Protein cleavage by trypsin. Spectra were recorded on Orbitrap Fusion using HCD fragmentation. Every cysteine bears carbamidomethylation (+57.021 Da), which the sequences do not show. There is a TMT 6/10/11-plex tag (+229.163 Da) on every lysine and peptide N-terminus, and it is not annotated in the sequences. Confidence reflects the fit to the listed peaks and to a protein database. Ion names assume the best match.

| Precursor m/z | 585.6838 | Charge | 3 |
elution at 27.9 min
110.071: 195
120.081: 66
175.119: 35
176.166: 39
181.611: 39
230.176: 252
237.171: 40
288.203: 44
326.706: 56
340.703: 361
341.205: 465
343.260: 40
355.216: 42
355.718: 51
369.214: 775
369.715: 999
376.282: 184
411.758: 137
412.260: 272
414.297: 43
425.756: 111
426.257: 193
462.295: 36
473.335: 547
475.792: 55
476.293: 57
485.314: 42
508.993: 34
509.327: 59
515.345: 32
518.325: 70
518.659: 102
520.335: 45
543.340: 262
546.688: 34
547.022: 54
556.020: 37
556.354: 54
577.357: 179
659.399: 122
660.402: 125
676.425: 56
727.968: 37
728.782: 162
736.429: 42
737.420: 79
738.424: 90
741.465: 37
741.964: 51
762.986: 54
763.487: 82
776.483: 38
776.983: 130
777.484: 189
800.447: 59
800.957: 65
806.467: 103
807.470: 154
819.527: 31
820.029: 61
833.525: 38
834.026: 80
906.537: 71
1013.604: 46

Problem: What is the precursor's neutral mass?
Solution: From (m/z − 1.00728) × 3 we get 1754.030 Da.

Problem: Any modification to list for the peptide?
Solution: No, nothing to report.

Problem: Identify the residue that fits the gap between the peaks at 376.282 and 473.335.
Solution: The step is 97.053; proline (P) has residue mass 97.053 and matches it.

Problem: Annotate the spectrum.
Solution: y1 376.282, y2 473.335, y2^2 237.171, y4 659.399, y5 806.467, b1 343.260, b2 414.297, b3 543.340, b4^2 340.703, b5 737.420, b5^2 369.214, b6^2 425.756, a3 515.345, Imm-H 110.071, Imm-F 120.081

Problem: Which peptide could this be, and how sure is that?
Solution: LAEHGIVFGEPK (confidence 99%)

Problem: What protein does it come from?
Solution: Dihydrolipoyl dehydrogenase (lpdA, P0A9P2), residues 69 to 80.

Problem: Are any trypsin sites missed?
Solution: No site was missed.

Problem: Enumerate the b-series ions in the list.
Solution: b1, b2, b3, b4, b5 and b6.

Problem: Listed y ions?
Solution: y1, y2, y4 and y5.